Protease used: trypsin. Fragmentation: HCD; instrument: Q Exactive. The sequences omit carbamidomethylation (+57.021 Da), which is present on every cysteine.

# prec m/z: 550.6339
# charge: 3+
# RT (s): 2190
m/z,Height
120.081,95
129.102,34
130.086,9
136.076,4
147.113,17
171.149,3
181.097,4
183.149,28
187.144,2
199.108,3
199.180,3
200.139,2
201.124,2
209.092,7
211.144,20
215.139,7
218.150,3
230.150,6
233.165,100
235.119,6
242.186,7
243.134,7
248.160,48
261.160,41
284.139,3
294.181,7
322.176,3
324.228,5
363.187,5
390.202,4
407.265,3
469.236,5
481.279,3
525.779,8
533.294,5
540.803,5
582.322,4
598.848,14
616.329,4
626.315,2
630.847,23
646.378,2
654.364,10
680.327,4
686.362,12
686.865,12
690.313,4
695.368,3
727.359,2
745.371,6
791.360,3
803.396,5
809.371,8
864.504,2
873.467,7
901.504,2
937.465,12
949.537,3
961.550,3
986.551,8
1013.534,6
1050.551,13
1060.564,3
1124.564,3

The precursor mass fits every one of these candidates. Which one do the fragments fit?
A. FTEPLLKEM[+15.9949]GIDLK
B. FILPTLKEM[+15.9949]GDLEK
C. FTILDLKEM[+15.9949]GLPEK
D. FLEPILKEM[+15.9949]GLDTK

D, i.e. FLEPILKEM[+15.9949]GLDTK. The counts of b and y ions that match are 1 for A, 4 for B, 2 for C and 15 for D.

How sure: 99%
Labelled peaks: {"F immonium": 120.081, "y1-H2O": 129.102, "y1-NH3": 130.086, "y1": 147.113, "internal-PI-CO": 183.149, "internal-PI": 211.144, "internal-LE-CO": 215.139, "y2-H2O": 230.150, "a2": 233.165, "internal-LK": 242.186, "internal-LE": 243.134, "y2": 248.160, "b2": 261.160, "internal-PIL": 324.228, "y3": 363.187, "b3": 390.202, "y8(2+)": 469.236, "y9(2+)": 525.779, "y5": 533.294, "y10(2+)": 582.322, "y11-CH4SO(2+)": 598.848, "y6-CH4SO": 616.329, "y11(2+)": 630.847, "y6": 680.327, "y12-H2O(2+)": 686.362, "y12-H2O(2+) 13C": 686.865, "y12(2+)": 695.368, "y7-CH4SO": 745.371, "y7-H2O": 791.360, "y7": 809.371, "y8-CH4SO": 873.467, "y8": 937.465, "y9-CH4SO": 986.551, "y9": 1050.551}